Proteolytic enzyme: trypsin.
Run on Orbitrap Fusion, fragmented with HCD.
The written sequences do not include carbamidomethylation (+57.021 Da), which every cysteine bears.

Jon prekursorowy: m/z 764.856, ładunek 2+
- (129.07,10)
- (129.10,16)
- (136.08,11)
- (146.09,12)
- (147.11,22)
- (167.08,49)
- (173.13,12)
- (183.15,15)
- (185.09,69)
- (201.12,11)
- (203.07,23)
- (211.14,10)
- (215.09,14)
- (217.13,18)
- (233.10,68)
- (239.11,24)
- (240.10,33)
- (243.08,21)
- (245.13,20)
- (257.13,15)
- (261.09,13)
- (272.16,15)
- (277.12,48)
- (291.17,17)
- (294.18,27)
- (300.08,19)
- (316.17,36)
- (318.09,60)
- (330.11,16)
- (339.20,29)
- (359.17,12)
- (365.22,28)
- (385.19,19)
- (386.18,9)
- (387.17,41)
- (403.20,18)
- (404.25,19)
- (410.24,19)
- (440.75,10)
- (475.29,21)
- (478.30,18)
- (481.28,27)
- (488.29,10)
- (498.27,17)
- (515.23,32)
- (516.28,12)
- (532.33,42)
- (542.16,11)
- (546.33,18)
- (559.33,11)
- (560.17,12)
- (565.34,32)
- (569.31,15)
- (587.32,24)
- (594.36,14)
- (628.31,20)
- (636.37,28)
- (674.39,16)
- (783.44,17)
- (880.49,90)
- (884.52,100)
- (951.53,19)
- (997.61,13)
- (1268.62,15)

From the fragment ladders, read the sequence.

Precursor m/z = 764.856, charge = 2+, neutral mass = 1527.697 Da.

The y series is read from the C-terminus and starts from water plus a proton (19.018):
y1 147.11: +128.09 = K
y2 294.18: +147.07 = F
y3 365.22: +71.04 = A
y4 478.30: +113.08 = L/I
y5 565.34: +87.04 = S
y6 636.37: +71.03 = A
y7 783.44: +147.07 = F
y8 880.49: +97.05 = P
y9 951.53: +71.04 = A
y? 1268.62: +317.09 = an unresolved gap
Going from the last y ion to the whole peptide (MH+): 260.08 = maybe E + M; order not shown

These singly charged ions give only part of the sequence: <260.08><317.09>APFASLAFK. Mass does not tell L from I, so L stands for either.

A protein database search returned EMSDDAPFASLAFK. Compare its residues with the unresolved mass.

- EM: calculated 260.083, observed 260.08
- SDD: calculated 317.086, observed 317.09
The whole peptide comes to 1527.692 Da, against 1527.697 measured.

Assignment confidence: 0.99
Peak assignments: y1 +K (147.11) | y2 +F (294.18) | y3 +A (365.22) | y4 +L (478.30) | y5 +S (565.34) | y6 +A (636.37) | y7 +F (783.44) | y8 +P (880.49) | y8^2+ (440.75) | y9 +A (951.53) | y12 +SDD (1268.62) | b2 +EM (261.09) | y1-H2O (129.10) | b2-H2O (243.08) | b3-H2O (330.11) | b5-H2O (560.17) | a2 (233.10) | int(ASL) (272.16) | int(SDD-H2O) (300.08) | int(APF) (316.17) | int(SDD) (318.09) | int(PFAS) (403.20) | int(PFASL) (516.28) | int(PFASLA) (587.32)
Apparently also in the isolation window: QQFEIPIQAALGSK/2 at m/z 765.42, with b2 (257.13) | y3 (291.17) | y4 (404.25) | y5 (475.29) | y6 (546.33) | y7 (674.39) | y9 (884.52) | y10 (997.61)